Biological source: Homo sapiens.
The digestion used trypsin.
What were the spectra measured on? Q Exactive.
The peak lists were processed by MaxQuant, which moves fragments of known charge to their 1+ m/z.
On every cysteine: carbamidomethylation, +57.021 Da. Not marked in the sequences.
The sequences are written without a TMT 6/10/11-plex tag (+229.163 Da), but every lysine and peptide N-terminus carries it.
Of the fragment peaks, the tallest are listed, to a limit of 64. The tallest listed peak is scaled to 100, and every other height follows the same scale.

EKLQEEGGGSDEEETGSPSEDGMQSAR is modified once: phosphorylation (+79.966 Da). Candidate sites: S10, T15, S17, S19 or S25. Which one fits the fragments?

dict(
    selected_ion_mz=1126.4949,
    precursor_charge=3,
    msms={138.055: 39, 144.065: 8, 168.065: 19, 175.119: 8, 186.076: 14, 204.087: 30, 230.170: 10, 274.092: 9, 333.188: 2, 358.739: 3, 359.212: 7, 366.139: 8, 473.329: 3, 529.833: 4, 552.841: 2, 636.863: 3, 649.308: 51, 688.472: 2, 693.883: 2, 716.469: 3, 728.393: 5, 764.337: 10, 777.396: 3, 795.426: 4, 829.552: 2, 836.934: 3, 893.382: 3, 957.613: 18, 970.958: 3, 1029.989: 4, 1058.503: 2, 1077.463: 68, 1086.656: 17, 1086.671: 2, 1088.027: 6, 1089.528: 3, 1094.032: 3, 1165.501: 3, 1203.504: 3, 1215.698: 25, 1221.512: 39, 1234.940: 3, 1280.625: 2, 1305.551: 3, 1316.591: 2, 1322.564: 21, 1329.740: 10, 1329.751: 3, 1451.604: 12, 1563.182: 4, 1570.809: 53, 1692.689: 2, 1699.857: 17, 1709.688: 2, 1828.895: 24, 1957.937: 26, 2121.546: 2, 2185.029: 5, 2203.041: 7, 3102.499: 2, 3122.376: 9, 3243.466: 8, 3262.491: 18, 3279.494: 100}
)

The modification is on S10: EKLQEEGGGS[+79.9663]DEEETGSPSEDGMQSAR. The site that agrees with y13 at 1322.564, y14 at 1451.604 and y16 at 1709.688 is S10 and not T15. Ion(s) y12 at 1221.512, y13 at 1322.564 and y14 at 1451.604: match for S10, no match for S17. A fit to y10 at 1077.463, y12 at 1221.512 and y13 at 1322.564 is obtained with S10 and not with S19.

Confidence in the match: near certain, 99%
Annotated peaks:
* 1077.463 = y10
* 1570.809 = b11-H3PO4
* 649.308 = y6
* 1221.512 = y12
* 1957.937 = b14-H3PO4
* 1215.698 = b6
* 1828.895 = b13-H3PO4
* 1322.564 = y13
* 957.613 = b4
* 1086.656 = b5
* 1699.857 = b12-H3PO4
* 1451.604 = y14
* 230.170 = cleaved tag
* 764.337 = y7
* 1329.740 = b8
* 175.119 = y1
* 359.212 = b1
* 2203.041 = b17-H3PO4
* 728.393 = b10-H3PO4²⁺
* 1029.989 = b15-H3PO4²⁺
* 358.739 = b2²⁺
* 636.863 = b7²⁺
* 716.469 = b2
* 893.382 = y8
* 1203.504 = y12-H2O
* 829.552 = b3
* 1058.503 = b16-H3PO4²⁺
* 333.188 = y3
* 1709.688 = y16
* 693.883 = b9²⁺
* 688.472 = a2